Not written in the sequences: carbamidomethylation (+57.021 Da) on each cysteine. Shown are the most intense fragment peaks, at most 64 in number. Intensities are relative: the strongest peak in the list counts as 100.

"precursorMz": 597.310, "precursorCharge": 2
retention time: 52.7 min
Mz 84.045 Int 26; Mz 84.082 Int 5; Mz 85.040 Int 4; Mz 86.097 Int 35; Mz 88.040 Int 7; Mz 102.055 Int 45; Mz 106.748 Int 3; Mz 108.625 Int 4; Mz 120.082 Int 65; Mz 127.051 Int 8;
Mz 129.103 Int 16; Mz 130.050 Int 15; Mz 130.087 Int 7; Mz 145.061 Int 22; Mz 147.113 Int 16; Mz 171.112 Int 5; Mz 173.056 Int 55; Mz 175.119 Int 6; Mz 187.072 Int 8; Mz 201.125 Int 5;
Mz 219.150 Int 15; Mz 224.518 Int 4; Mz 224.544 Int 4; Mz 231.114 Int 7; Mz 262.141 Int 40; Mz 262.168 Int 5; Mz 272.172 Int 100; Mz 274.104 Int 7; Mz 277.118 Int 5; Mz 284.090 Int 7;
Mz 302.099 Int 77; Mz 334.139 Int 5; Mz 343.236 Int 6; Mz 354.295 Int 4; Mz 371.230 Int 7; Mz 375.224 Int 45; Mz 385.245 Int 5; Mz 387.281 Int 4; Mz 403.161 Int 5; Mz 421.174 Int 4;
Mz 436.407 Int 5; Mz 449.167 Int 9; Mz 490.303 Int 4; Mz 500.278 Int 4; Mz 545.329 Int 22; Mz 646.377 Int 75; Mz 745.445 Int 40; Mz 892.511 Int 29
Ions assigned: 147.11 -> y1, 262.14 -> y2, 375.22 -> y3, 545.33 -> y5, 646.38 -> y6, 745.45 -> y7, 892.51 -> y8, 173.06 -> b2, 302.10 -> b3, 449.17 -> b4, 129.10 -> y1-H2O, 130.09 -> y1-NH3, 284.09 -> b3-H2O, 88.04 -> a1, 145.06 -> a2, 274.10 -> a3, 421.17 -> a4, 171.11 -> int. GI, 187.07 -> int. GE, 201.13 -> int. VT, 277.12 -> int. EF, 334.14 -> int. GEF, 371.23 -> int. VTGI, 385.25 -> int. TGIL, 84.05 -> immonium E-H2O, 84.08 -> immonium K-NH3, 86.10 -> immonium L/I, 102.06 -> immonium E, 120.08 -> immonium F
Candidates:
* DGEFVTGILDK	99%
Molecular formula: C53H84N12O19
Cleavages seen: 8 of 10
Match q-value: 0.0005
Source protein: DNA-directed RNA polymerase subunit (SMACR_02360, A0A8S8ZYT4)
Protein positions: 799-809
Order not shown by the fragments: D1-G2, G7-I8

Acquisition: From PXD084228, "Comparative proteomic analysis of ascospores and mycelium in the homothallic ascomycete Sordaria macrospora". The biological source of the sample is Sordaria macrospora. Experimental condition: genotype: wild type; medium: SWG medium. Digestion: trypsin. Instrument: Q Exactive HF; fragmentation: HCD.